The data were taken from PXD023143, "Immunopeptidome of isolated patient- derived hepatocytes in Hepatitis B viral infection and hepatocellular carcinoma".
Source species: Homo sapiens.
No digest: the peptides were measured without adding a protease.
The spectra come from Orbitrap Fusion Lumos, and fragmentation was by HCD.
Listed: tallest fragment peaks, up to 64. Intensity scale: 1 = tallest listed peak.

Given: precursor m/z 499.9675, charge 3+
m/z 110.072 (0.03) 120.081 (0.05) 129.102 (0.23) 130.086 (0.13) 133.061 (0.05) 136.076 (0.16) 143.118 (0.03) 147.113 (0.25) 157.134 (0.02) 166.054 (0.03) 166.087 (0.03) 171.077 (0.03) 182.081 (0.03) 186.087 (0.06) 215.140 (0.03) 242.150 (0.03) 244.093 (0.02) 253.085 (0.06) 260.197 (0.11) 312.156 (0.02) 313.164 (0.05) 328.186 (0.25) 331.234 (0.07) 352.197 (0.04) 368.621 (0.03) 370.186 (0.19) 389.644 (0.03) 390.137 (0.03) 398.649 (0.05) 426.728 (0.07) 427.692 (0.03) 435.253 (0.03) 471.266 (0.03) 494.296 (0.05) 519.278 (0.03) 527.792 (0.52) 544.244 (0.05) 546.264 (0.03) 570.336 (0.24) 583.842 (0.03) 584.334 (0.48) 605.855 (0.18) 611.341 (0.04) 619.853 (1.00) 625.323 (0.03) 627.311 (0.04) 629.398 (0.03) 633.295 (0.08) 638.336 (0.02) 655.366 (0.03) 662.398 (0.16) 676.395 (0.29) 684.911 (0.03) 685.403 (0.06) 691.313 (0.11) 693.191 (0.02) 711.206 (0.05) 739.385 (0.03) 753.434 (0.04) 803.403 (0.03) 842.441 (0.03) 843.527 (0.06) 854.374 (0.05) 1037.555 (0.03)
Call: RVRAGDTLQGIALK
Match confidence: 0.90
Could also be: n/a
Mods: none | Molecular formula: C64H116N22O19 | Monoisotopic mass: 1496.8787 Da | Share of listed intensity explained: 66% | Bonds covered: 6 of 13 | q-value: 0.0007 | Organism: Homo sapiens | Neutral mass: 1496.881 Da | Order taken from the database: R1-D6, T7-L8, Q9-G10
Peak annotations: 619.85 -> b12++ | 527.79 -> b10++ | 584.33 -> b11++ | 676.40 -> b13++ | 328.19 -> b6++ | 147.11 -> y1 | 129.10 -> y1-H2O | 662.40 -> y13-H2O++ | 130.09 -> y1-NH3 | 260.20 -> y2 | 331.23 -> y3 | 843.53 -> y8 | 186.09 -> internal-QG | 494.30 -> prec-NH3+++ | 120.08 -> b2-NH3++ | 611.34 -> b12-NH3++ | 215.14 -> internal-TL | 242.15 -> internal-LQ | 435.25 -> b8++ | 629.40 -> y6 | 739.39 -> b7-NH3 | 655.37 -> b6 | 471.27 -> y9-NH3++ | 1037.56 -> b10-NH3 | 519.28 -> b10-NH3++ | 244.09 -> internal-AGD | 638.34 -> b6-NH3